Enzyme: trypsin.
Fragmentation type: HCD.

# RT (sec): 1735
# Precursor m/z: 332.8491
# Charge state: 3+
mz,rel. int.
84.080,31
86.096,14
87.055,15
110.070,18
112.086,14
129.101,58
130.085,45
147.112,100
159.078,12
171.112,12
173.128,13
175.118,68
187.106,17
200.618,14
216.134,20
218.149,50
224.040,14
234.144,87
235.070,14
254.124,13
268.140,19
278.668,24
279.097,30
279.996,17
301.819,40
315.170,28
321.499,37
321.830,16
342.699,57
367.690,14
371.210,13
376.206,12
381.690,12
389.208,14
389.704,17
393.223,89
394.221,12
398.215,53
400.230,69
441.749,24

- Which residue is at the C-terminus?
  Arginine, R.

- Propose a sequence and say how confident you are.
  NPTQRPQR, 99%

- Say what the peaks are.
  393.223 y6++; 400.230 y3+; 175.118 y1+; 342.699 y5++; 278.668 y4++; 441.749 y7++; 87.055 a1+; 200.618 y3++; 112.086 immonium R-NH3

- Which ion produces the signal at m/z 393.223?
  Identity of m/z 393.223: y6++ - the last 6 residues (TQRPQR), charge 2+.

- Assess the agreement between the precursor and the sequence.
  Using the theoretical m/z of 332.8493, one obtains an error of -0.6 ppm.